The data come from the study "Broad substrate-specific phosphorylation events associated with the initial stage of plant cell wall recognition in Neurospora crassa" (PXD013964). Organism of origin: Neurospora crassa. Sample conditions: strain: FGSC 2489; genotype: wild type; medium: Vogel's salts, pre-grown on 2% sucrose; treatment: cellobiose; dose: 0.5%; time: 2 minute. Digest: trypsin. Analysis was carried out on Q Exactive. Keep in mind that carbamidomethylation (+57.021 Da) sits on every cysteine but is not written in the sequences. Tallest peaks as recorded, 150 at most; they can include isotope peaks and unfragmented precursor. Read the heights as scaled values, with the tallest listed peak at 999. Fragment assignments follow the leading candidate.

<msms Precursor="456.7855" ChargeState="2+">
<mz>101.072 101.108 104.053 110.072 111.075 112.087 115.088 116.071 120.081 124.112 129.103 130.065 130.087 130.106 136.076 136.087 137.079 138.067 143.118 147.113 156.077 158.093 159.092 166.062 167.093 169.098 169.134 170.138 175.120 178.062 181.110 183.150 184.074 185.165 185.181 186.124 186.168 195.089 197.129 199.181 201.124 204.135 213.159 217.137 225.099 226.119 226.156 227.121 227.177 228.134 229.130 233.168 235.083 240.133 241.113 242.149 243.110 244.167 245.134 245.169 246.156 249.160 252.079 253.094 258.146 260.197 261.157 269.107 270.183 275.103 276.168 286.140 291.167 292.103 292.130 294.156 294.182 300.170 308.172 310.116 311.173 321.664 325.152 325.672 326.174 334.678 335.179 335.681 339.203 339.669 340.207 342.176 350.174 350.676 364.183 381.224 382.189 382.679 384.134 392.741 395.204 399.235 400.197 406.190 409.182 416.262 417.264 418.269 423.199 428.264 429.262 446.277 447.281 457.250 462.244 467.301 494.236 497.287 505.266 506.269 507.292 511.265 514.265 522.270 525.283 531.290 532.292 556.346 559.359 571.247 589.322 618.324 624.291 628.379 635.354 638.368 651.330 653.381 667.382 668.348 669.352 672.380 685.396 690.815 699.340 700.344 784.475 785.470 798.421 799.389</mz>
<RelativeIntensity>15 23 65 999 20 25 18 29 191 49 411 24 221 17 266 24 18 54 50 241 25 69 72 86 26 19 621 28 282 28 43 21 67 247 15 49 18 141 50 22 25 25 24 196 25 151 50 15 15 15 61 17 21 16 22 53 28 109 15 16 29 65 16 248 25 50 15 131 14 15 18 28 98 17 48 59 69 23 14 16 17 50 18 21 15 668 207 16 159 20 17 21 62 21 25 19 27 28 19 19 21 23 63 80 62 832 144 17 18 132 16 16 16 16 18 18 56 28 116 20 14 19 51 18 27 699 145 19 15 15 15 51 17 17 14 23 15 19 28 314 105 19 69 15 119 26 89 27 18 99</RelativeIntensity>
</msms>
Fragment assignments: y1 +K (147.113) | y2 +L (260.197) | y3 +W (446.277) | y4 +L (559.359) | y6 +PQ (784.475) | y6²⁺ (392.741) | b2 +KP (226.156) | b4 +QL (467.301) | b5 +W (653.381) | y1-H2O (129.103) | y1-NH3 (130.087) | y3-H2O (428.264) | a1 (101.108) | immonium Q (101.072) | immonium W (159.092) | y1-H2O iso1 (130.106)
Rank 1: KPQLWLK, probability 55%
Neutral mass: 911.556 Da